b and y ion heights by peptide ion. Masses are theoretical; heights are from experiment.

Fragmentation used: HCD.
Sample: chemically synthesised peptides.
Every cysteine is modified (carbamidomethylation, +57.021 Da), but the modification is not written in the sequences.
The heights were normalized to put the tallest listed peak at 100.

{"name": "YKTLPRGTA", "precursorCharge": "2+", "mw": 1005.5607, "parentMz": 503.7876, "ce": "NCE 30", "peaks": [
  {"mass_to_charge": 292.17, "y": 29, "ion": "b2"},
  {"mass_to_charge": 393.21, "y": 6, "ion": "b3"},
  {"mass_to_charge": 422.26, "y": 20, "ion": "y8^2"},
  {"mass_to_charge": 459.26, "y": 2, "ion": "b8^2"},
  {"mass_to_charge": 501.28, "y": 22, "ion": "y5"},
  {"mass_to_charge": 506.30, "y": 3, "ion": "b4"},
  {"mass_to_charge": 614.36, "y": 18, "ion": "y6"},
  {"mass_to_charge": 715.41, "y": 100, "ion": "y7"},
  {"mass_to_charge": 843.50, "y": 3, "ion": "y8"}
]}

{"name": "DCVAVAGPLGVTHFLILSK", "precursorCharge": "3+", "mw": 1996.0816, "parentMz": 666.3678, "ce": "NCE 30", "peaks": [
  {"mass_to_charge": 147.11, "y": 14, "ion": "y1"},
  {"mass_to_charge": 234.14, "y": 39, "ion": "y2"},
  {"mass_to_charge": 276.06, "y": 100, "ion": "b2"},
  {"mass_to_charge": 347.23, "y": 32, "ion": "y3"},
  {"mass_to_charge": 375.13, "y": 53, "ion": "b3"},
  {"mass_to_charge": 446.17, "y": 58, "ion": "b4"},
  {"mass_to_charge": 460.31, "y": 10, "ion": "y4"},
  {"mass_to_charge": 545.24, "y": 5, "ion": "b5"},
  {"mass_to_charge": 557.83, "y": 16, "ion": "y10^2"},
  {"mass_to_charge": 573.40, "y": 5, "ion": "y5"},
  {"mass_to_charge": 616.28, "y": 3, "ion": "b6"},
  {"mass_to_charge": 662.90, "y": 45, "ion": "y12^2"},
  {"mass_to_charge": 691.41, "y": 81, "ion": "y13^2"},
  {"mass_to_charge": 720.47, "y": 12, "ion": "y6"},
  {"mass_to_charge": 726.93, "y": 92, "ion": "y14^2"},
  {"mass_to_charge": 776.47, "y": 33, "ion": "y15^2"},
  {"mass_to_charge": 811.99, "y": 52, "ion": "y16^2"},
  {"mass_to_charge": 857.52, "y": 17, "ion": "y7"},
  {"mass_to_charge": 861.52, "y": 14, "ion": "y17^2"},
  {"mass_to_charge": 958.57, "y": 39, "ion": "y8"},
  {"mass_to_charge": 1057.64, "y": 6, "ion": "y9"},
  {"mass_to_charge": 1114.66, "y": 35, "ion": "y10"},
  {"mass_to_charge": 1227.75, "y": 5, "ion": "y11"},
  {"mass_to_charge": 1324.80, "y": 10, "ion": "y12"},
  {"mass_to_charge": 1381.82, "y": 11, "ion": "y13"}
]}

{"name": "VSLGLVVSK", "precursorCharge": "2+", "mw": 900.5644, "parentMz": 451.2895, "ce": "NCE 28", "peaks": [
  {"mass_to_charge": 147.11, "y": 4, "ion": "y1"},
  {"mass_to_charge": 187.11, "y": 61, "ion": "b2"},
  {"mass_to_charge": 234.14, "y": 17, "ion": "y2"},
  {"mass_to_charge": 333.21, "y": 25, "ion": "y3"},
  {"mass_to_charge": 357.21, "y": 5, "ion": "b4"},
  {"mass_to_charge": 358.24, "y": 15, "ion": "y7^2"},
  {"mass_to_charge": 401.76, "y": 2, "ion": "y8^2"},
  {"mass_to_charge": 432.28, "y": 18, "ion": "y4"},
  {"mass_to_charge": 470.30, "y": 9, "ion": "b5"},
  {"mass_to_charge": 545.37, "y": 13, "ion": "y5"},
  {"mass_to_charge": 569.37, "y": 5, "ion": "b6"},
  {"mass_to_charge": 602.39, "y": 100, "ion": "y6"},
  {"mass_to_charge": 715.47, "y": 95, "ion": "y7"},
  {"mass_to_charge": 802.50, "y": 98, "ion": "y8"}
]}